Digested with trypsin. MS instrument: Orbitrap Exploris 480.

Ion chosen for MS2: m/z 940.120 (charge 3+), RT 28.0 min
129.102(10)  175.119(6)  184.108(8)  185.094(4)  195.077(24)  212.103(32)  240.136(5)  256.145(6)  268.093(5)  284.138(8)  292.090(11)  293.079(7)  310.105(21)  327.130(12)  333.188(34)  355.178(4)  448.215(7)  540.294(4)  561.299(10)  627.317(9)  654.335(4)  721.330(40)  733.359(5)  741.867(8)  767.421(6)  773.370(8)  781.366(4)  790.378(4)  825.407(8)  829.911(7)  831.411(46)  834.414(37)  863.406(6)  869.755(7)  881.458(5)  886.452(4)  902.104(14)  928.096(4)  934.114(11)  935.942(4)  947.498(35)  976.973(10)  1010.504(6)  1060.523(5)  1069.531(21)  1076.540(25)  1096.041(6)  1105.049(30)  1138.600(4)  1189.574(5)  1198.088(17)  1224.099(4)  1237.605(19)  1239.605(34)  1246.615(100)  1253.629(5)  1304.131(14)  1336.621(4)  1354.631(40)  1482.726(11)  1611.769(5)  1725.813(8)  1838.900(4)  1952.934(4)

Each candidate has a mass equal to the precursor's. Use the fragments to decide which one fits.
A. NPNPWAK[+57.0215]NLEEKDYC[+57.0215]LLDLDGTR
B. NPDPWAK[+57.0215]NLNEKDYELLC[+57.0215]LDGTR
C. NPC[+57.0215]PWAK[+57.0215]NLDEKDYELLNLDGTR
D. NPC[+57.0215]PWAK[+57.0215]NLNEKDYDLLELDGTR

The answer is B. b and y ions matched: 6 for A, 27 for B, 7 for C and 7 for D.

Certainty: 0.90
Labelled peaks:
y20^2+: 1246.615
y20^3+: 831.411
y6: 721.330
y11: 1354.631
y7: 834.414
y8: 947.498
y10: 1239.605
y3: 333.188
b2: 212.103
y18^2+: 1105.049
y9: 1076.540
b2-NH3: 195.077
b3-NH3: 310.105
y17^2+: 1069.531
y20-H2O^2+: 1237.605
y19^2+: 1198.088
y22^3+: 902.104
y21^2+: 1304.131
b3: 327.130
prec-H2O^3+: 934.114
y12: 1482.726
y16^2+: 976.973
y5: 561.299
y12^2+: 741.867
a2: 184.108
PW internal: 284.138
y14: 1725.813
y21^3+: 869.755
y4: 448.215
PW-CO internal: 256.145
y14^2+: 863.406
y18-H2O^2+: 1096.041
y1: 175.119
PWAK[+57.0215]NL internal: 767.421
y13: 1611.769
y17-H2O^2+: 1060.523
b10-H2O: 1189.574
y12-NH3^2+: 733.359
PWA internal: 355.178
y16: 1952.934
b13-H2O^2+: 781.366
PWAK[+57.0215]N internal: 654.335
b11: 1336.621
b13^2+: 790.378
y15: 1838.900
PWAK[+57.0215] internal: 540.294